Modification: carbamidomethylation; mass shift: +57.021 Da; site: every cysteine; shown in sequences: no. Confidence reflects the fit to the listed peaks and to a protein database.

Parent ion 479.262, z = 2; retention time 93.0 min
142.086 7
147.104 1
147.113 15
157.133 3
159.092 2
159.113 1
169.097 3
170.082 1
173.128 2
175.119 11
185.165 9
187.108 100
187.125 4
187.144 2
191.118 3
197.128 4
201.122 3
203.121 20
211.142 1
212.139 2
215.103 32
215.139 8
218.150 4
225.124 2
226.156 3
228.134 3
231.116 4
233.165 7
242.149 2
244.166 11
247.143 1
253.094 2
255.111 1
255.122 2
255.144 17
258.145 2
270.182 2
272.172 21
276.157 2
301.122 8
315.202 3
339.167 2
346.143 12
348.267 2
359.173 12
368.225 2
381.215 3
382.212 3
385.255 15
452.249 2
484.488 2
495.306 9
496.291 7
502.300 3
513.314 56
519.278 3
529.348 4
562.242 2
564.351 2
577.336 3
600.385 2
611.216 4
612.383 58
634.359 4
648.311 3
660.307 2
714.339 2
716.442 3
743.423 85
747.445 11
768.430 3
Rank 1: DVMVQIPR
Match probability: 0.99
Mods: none; Elemental formula: C41H72N12O12S; Calculated mass: 956.5113 Da; Share of listed intensity explained: 72%; Backbone bonds with an ion: 6 of 7; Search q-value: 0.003; Organism: Bdellovibrio bacteriovorus; Neutral mass: 956.509 Da
Fragment matches:
175.119	y1
272.172	y2
385.255	y3
513.314	y4
612.383	y5
743.423	y6
215.103	b2
346.143	b3
255.144	y2-NH3
368.225	y3-NH3
495.306	y4-H2O
496.291	y4-NH3
187.108	a2
203.121	int. VM-CO
211.142	int. IP
228.134	int. VQ
231.116	int. VM
242.149	int. QI
359.173	int. MVQ

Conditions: Sample conditions: organism: Bdellovibrio bacteriovorus; material: cells; extract: whole cell extract; method: Q Exactive, HCD, 120 min gradient. Peptides were produced with trypsin as the protease. Ion dissociation was performed by HCD.